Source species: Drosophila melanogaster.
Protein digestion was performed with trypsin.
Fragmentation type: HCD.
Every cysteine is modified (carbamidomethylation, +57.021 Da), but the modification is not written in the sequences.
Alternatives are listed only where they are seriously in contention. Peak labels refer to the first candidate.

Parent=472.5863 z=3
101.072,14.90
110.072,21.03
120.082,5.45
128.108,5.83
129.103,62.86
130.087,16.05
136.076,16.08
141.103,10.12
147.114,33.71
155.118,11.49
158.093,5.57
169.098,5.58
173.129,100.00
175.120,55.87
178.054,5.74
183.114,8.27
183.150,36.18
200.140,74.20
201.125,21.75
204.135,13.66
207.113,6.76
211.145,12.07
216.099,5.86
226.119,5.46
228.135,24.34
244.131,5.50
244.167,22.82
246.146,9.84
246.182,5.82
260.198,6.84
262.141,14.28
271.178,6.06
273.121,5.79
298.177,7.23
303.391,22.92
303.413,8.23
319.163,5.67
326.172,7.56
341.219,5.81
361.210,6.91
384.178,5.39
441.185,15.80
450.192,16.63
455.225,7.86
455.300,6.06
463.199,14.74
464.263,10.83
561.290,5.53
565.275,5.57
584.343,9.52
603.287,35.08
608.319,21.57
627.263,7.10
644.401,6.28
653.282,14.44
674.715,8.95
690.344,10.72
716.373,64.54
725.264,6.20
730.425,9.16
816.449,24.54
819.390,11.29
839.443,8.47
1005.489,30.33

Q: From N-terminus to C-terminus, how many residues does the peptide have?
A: It has 13 residues.

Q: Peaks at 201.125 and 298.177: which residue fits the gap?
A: Subtraction gives 97.052, which matches the residue mass of proline (P) (97.053).

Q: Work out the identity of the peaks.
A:
* 147.114 = y1 +K
* 204.135 = y2 +G
* 319.163 = y3 +D
* 690.344 = y6 +KQD
* 819.390 = y7 +E
* 1005.489 = y9 +SV
* 608.319 = y11²⁺ +PL
* 201.125 = b2 +TV
* 298.177 = b3 +P
* 129.103 = y1-H2O
* 130.087 = y1-NH3
* 183.114 = b2-H2O
* 173.129 = a2
* 101.072 = immonium Q

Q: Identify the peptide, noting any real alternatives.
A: TVPLSVEKQDDGK
Reliability: 0.99

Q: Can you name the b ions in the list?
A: b2 and b3.

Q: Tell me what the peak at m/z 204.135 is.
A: You are looking at y2 at m/z 204.135, which corresponds to the last 2 residues (GK), charge 1+.